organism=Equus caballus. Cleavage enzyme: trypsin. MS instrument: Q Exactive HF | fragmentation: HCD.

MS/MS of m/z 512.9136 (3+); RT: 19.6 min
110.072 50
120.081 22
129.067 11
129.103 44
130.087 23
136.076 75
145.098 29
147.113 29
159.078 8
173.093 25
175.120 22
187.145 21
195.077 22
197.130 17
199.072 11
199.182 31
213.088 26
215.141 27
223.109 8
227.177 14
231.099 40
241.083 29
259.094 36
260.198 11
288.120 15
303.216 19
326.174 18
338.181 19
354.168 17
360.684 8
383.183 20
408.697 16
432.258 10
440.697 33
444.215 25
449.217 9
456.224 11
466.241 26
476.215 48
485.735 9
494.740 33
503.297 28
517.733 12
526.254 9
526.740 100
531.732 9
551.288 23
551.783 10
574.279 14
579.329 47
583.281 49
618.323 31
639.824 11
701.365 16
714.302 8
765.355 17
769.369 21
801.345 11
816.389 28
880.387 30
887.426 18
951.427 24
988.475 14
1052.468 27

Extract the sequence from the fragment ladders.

At charge 3+, a precursor m/z of 512.9136 gives a neutral mass of 1535.719 Da.

y series, reading in from the C-terminus, initial value water plus a proton (19.018):
y1 147.113: +128.095 = K
y2 303.216: +156.103 = R
y3 432.258: +129.042 = E
y4 503.297: +71.039 = A
y5 618.323: +115.026 = D
y6 765.355: +147.032 = M(+15.99)
y7 880.387: +115.032 = D
y8 951.427: +71.040 = A
y9 1052.468: +101.041 = T
From the last y ion to the intact peptide (MH+): 484.26 = a gap, not read here

From these steps alone: <484.26>TADM(+15.99)DAERK.

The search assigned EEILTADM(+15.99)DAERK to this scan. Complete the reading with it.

The gap of 484.26 is EEIL, calculated 484.253.
Total: 1535.714 Da calculated, 1535.719 Da from the precursor.

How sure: firm, 99%
Peak assignments: 147.113 y1, 303.216 y2, 432.258 y3, 503.297 y4, 618.323 y5, 765.355 y6, 383.183 y6++, 880.387 y7, 440.697 y7++, 951.427 y8, 476.215 y8++, 1052.468 y9, 526.740 y9++, 583.281 y10++, 639.824 y11++, 259.094 b2, 129.103 y1-H2O, 130.087 y1-NH3, 701.365 y6-CH4SO, 816.389 y7-CH4SO, 408.697 y7-CH4SO++, 887.426 y8-CH4SO, 444.215 y8-CH4SO++, 988.475 y9-CH4SO, 494.740 y9-CH4SO++, 517.733 y9-H2O++, 574.279 y10-H2O++, 241.083 b2-H2O, 354.168 b3-H2O, 231.099 a2, 145.098 internal TA-CO, 173.093 internal TA, 187.145 internal LT-CO, 197.130 internal LT-H2O, 199.182 internal IL-CO, 215.141 internal LT, 227.177 internal IL, 288.120 internal TAD